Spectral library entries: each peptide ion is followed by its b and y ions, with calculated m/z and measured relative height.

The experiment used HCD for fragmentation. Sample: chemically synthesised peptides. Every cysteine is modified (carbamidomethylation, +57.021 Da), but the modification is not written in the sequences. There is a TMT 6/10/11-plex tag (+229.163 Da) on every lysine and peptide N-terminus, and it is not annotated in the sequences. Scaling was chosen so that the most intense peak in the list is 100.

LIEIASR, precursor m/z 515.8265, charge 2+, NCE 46
175.1190; I=71 <y1>
262.1510; I=9 <y2>
333.1881; I=9 <y3>
343.2543; I=66 <b1>
446.2722; I=28 <y4>
456.3383; I=45 <b2>
575.3148; I=10 <y5>
585.3809; I=100 <b3>
688.3988; I=14 <y6>
698.4650; I=19 <b4>
769.5021; I=6 <b5>

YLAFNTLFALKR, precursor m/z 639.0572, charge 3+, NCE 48
175.1190; I=49 <y1>
358.7527; I=2 <y4²⁺>
393.2336; I=77 <b1>
432.2869; I=2 <y5²⁺>
506.3176; I=74 <b2>
532.3768; I=4 <y2>
539.3527; I=2 <y7²⁺>
577.3547; I=100 <b3>
596.3742; I=1 <y8²⁺>
645.4609; I=4 <y3>
669.9084; I=1 <y9²⁺>
705.4269; I=2 <y10²⁺>
716.4980; I=9 <y4>
724.4232; I=39 <b4>
838.4661; I=32 <b5>
863.5665; I=12 <y5>
939.5137; I=11 <b6>
976.6505; I=6 <y6>
1052.5978; I=3 <b7>
1077.6982; I=4 <y7>
1191.7411; I=5 <y8>
1338.8096; I=4 <y9>
1409.8467; I=3 <y10>

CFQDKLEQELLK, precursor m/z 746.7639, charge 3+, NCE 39
376.2757; I=100 <y1>
390.2009; I=38 <b1>
489.3598; I=40 <y2>
537.2693; I=15 <b2>
569.3100; I=28 <b5²⁺>
602.4438; I=26 <y3>
625.8520; I=20 <b6²⁺>
665.3278; I=13 <b3>
690.3733; I=30 <b7²⁺>
729.9684; I=42 <y8²⁺>
731.4865; I=15 <y4>
754.4026; I=28 <b8²⁺>
780.3548; I=58 <b4>
787.4819; I=6 <y9²⁺>
818.9239; I=41 <b9²⁺>
851.5112; I=5 <y10²⁺>
859.5450; I=16 <y5>
875.4659; I=21 <b10²⁺>
925.0454; I=9 <y11²⁺>
932.0079; I=13 <b11²⁺>
988.5876; I=13 <y6>
1101.6716; I=5 <y7>

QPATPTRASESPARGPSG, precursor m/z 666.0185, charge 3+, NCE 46
163.0713; I=4 <y2>
260.1241; I=20 <y3>
317.1456; I=10 <y4>
321.1719; I=2 <y7²⁺>
358.2288; I=100 <b1>
455.2816; I=5 <b2>
473.2467; I=4 <y5>
491.2876; I=4 <b7²⁺>
526.3187; I=24 <b3>
544.2838; I=5 <y6>
586.2944; I=3 <y12²⁺>
627.3663; I=34 <b4>
634.8434; I=9 <b10²⁺>
641.3365; I=20 <y7>
678.3595; I=12 <b11²⁺>
685.3445; I=7 <y14²⁺>
728.3686; I=30 <y8>
762.4044; I=6 <b13²⁺>
819.9133; I=23 <y17²⁺>
857.4112; I=7 <y9>
944.4432; I=16 <y10>
1015.4803; I=20 <y11>